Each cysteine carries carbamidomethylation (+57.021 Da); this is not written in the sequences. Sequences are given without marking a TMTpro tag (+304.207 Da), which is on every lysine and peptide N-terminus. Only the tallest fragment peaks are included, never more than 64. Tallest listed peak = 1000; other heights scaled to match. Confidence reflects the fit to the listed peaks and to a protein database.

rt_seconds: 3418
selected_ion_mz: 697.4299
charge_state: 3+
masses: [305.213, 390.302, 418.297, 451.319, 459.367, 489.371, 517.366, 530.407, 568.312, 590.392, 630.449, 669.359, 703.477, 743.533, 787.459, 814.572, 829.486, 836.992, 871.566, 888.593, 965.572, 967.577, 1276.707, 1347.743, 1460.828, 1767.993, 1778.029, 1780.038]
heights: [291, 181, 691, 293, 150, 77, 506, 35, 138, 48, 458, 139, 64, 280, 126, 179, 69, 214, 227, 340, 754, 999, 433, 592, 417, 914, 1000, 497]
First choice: LVILANNCPALRK (confidence 99%)
Modifications: only the fixed ones
Theoretical neutral mass: 2089.2691 Da
Cleavages seen: 7 of 12
Organism: Homo sapiens
What each peak is: 451.319: y1+ | 888.593: y5+ | 1276.707: y8+ | 1347.743: y9+ | 1460.828: y10+ | 787.459: y11++ | 836.992: y12++ | 418.297: b1+ | 517.366: b2+ | 630.449: b3+ | 743.533: b4+ | 814.572: b5+ | 590.392: y2-NH3+ | 703.477: y3-NH3+ | 871.566: y5-NH3+ | 390.302: a1+ | 489.371: a2+ | 305.213: tag ion

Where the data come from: Origin (species): Homo sapiens. Recorded for this sample: run type: fraction series; extract: whole proteome (no phospho-enrichment); tmt channels: vehicle (DMSO) or ALK inhibitor (AL1), monoculture or coculture with fibroblasts, 4 replicates each; fraction: 12. Proteolytic enzyme: trypsin. Instrument of acquisition: Q Exactive.